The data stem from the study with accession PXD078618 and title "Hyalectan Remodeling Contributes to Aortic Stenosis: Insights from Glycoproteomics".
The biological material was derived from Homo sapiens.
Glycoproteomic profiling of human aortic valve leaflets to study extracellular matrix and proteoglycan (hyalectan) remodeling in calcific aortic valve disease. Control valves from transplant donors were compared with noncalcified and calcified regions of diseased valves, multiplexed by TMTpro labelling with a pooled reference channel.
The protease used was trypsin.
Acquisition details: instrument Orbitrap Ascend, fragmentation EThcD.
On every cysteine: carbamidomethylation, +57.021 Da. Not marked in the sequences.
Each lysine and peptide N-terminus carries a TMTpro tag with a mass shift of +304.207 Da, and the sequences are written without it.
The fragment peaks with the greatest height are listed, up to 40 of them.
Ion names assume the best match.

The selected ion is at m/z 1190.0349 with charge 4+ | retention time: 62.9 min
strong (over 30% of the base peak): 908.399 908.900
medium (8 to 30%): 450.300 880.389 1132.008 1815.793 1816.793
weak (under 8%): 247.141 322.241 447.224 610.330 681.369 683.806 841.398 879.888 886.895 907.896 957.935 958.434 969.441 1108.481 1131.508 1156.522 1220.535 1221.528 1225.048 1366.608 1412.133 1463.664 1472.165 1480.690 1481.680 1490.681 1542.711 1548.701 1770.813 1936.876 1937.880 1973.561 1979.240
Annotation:
y10 1108.481
y16 1815.793
y16++ 908.399
y17++ +V 957.935
y20++ +PSY 1131.508
z11 1220.535
b9 1366.608
b15 1936.876
c1 +Q 450.300
c2 +C 610.330
c3 +A 681.369
c4 +C 841.398
z2+H 247.141
z11+H 1221.528
internal PSYV 447.224
y16++ 13C 908.900
y17++ 13C 958.434
y20++ 13C 1132.008
y16 13C 1816.793
b15 13C 1937.880
Interpretation: QCACAEDQVLDADGVTCLANPSYVPPPQCQPGEFACANSR
ID confidence: highly likely, 90%
Chemical formula: C191[13C]7H307N55[15N]2O69S5
Monoisotopic mass: 4756.1045 Da
Mass error: +1.3 ppm
Share of listed intensity explained: 76%
Protein: Prolow-density lipoprotein receptor-related protein 1 (LRP1, Q07954)
Protein positions: 826-865
Precursor neutral mass: 4756.110 Da
Order not shown by the fragments: A5-V9, L10-V15, T16-N20, P21-Y23, P25-C29, P31-R40